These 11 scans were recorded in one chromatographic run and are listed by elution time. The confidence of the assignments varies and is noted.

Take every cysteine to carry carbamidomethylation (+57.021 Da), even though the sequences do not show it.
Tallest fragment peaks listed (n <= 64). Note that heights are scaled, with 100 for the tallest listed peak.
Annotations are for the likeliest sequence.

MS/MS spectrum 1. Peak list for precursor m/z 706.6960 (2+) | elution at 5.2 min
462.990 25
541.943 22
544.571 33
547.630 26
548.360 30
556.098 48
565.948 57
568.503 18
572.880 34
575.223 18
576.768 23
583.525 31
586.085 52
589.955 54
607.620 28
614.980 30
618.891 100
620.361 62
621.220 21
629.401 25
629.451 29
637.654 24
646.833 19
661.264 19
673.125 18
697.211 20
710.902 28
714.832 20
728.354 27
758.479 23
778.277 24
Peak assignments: none
Ranking: unknown

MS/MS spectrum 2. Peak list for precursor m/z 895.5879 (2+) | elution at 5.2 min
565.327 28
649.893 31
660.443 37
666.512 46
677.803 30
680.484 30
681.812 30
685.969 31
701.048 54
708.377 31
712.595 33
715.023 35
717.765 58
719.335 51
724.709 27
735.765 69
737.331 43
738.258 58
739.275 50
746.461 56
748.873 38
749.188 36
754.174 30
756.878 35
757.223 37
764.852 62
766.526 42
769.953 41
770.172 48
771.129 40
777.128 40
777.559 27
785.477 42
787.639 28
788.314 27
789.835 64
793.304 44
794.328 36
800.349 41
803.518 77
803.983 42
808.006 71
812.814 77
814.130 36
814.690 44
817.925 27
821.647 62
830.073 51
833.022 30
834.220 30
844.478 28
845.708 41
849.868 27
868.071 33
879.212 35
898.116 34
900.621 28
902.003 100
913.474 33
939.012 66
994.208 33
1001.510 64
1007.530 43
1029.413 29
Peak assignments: none
Ranking: unidentified

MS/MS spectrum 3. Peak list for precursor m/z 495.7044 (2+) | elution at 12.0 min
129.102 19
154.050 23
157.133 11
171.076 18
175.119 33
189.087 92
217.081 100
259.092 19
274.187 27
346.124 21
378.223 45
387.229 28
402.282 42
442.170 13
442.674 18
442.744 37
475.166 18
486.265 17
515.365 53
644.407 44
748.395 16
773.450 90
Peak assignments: none
Ranking: unknown
Some peaks fit a peptide that may have been co-isolated: SEEEIKVR/2 at m/z 495.27, with 175.12 = y_1, 217.08 = b_2, 274.19 = y_2, 346.12 = b_3, 402.28 = y_3, 475.17 = b_4, 515.37 = y_4, 644.41 = y_5, 773.45 = y_6

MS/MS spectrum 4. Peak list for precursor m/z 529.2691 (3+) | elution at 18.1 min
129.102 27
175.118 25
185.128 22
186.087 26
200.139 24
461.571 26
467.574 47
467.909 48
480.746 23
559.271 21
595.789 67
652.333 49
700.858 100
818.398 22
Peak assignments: 175.12 = y_1, 480.75 = y_8(2+), 595.79 = y_10(2+), 652.33 = y_11(2+), 700.86 = y_12(2+), 467.57 = y_12(3+), 186.09 = b_2, 467.91 = y_12(3+)+i
Ranking:
#1 ANPLTEQISGERDR [good]
Calculated monoisotopic mass: 1584.7856 Da

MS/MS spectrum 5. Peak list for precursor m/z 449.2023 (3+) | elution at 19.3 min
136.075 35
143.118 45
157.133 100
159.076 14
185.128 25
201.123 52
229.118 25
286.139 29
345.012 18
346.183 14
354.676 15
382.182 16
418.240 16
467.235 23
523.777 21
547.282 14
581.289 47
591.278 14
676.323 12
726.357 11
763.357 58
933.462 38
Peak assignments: none
Ranking: unassigned
Some peaks fit a peptide that may have been co-isolated: AIDIGISEEDRK/3 at m/z 449.24, with 185.13 = b_2, 418.24 = y_3, 547.28 = y_4, 676.32 = y_5, 763.36 = y_6, 933.46 = y_8

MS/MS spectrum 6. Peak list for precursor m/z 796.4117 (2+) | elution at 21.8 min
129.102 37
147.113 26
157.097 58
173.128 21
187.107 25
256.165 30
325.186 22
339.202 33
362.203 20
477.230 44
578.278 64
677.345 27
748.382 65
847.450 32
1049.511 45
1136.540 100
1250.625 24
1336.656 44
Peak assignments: 147.11 = y_1, 362.20 = y_3, 477.23 = y_4, 578.28 = y_5, 677.35 = y_6, 748.38 = y_7, 847.45 = y_8, 1049.51 = y_10, 1136.54 = y_11, 1336.66 = y_13, 157.10 = b_2, 256.17 = b_3, 325.19 = b_4-H2O, 129.10 = a_2, 187.11 = internal VS
Ranking:
#1 GVVSLSSDVAVTDSQK [good]
Calculated monoisotopic mass: 1590.8101 Da

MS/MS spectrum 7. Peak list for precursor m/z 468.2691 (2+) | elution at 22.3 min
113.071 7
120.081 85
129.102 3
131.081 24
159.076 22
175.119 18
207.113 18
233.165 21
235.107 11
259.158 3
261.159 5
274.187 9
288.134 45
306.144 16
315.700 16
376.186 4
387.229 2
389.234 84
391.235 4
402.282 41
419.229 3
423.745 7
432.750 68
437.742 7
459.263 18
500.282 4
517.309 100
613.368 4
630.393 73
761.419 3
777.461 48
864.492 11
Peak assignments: 175.12 = y_1, 274.19 = y_2, 402.28 = y_3, 517.31 = y_4, 259.16 = y_4(2+), 630.39 = y_5, 315.70 = y_5(2+), 777.46 = y_6, 389.23 = y_6(2+), 159.08 = b_2, 306.14 = b_3, 419.23 = b_4, 761.42 = b_7, 500.28 = y_4-NH3, 613.37 = y_5-NH3, 288.13 = b_3-H2O, 131.08 = a_2, 391.24 = a_4, 459.26 = precursor-H2O(2+), 233.17 = internal FL-CO, 261.16 = internal FL, 376.19 = internal FLD, 120.08 = Imm-F
Ranking:
#1 TGFLDKVR [fair]

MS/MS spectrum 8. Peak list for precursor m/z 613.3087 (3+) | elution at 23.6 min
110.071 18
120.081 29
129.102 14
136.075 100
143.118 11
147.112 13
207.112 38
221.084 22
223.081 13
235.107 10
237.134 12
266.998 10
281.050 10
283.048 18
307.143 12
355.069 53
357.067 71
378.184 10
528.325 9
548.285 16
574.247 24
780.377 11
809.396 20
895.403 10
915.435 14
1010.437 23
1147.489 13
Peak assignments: none
Ranking: unassigned

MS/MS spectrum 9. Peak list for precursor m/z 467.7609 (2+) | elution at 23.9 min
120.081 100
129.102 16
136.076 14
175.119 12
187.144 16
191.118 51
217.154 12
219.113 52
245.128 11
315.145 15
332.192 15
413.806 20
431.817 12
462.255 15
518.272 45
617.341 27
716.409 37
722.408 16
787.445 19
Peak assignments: 332.19 = y_3, 518.27 = y_4, 617.34 = y_5, 716.41 = y_6, 787.45 = y_7, 219.11 = b_2, 129.10 = y_1-H2O, 191.12 = a_2, 315.15 = internal WQ, 120.08 = Imm-F
Ranking:
#1 FAVVWQGK [good]
Calculated monoisotopic mass: 933.5072 Da

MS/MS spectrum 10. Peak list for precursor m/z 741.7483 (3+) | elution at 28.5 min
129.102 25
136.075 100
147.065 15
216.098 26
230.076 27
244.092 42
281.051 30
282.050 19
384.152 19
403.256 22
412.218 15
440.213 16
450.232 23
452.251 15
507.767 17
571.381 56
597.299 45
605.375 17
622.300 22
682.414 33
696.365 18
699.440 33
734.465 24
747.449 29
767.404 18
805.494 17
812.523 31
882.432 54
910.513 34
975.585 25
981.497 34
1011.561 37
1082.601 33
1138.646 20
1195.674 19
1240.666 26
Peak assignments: 571.38 = y_5, 699.44 = y_6, 812.52 = y_7, 975.59 = y_8, 1138.65 = y_9, 1195.67 = y_10, 129.10 = y_1-H2O, 682.41 = y_6-NH3, 384.15 = internal GYY, 136.08 = Imm-Y
Ranking:
#1 VEKLEGSLATGYYIQPTLLK [good]
Calculated monoisotopic mass: 2222.2198 Da
Likely co-fragmented peptide: DNPIKGLTM(ox)EQVDAVFSSTR/3 at m/z 742.04, with 230.08 = b_2, 440.21 = b_4, 450.23 = y_4, 597.30 = y_5, 696.37 = y_6, 767.40 = y_7, 882.43 = y_8, 981.50 = y_9

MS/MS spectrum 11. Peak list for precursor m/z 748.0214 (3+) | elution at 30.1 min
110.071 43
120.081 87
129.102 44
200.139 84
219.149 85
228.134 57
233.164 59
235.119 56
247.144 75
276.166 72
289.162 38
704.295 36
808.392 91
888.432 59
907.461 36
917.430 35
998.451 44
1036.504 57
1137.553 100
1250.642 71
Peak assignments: none
Ranking: not identified
Some peaks fit a peptide that may have been co-isolated: VFLTEVYNEIGGR/2 at m/z 748.89, with 247.14 = b_2, 289.16 = y_3, 808.39 = y_7, 907.46 = y_8, 1036.50 = y_9, 1137.55 = y_10, 1250.64 = y_11

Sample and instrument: Metaproteomic analysis of biological traces recovered from historical garments to identify proteins from humans, microbes and other organisms. Thirteen textile samples were analysed. Sample details: material: biological traces on historical clothing; extract: SDS-PAGE single band, trypsin digest. Proteins were digested with trypsin. MS used: Orbitrap Astral.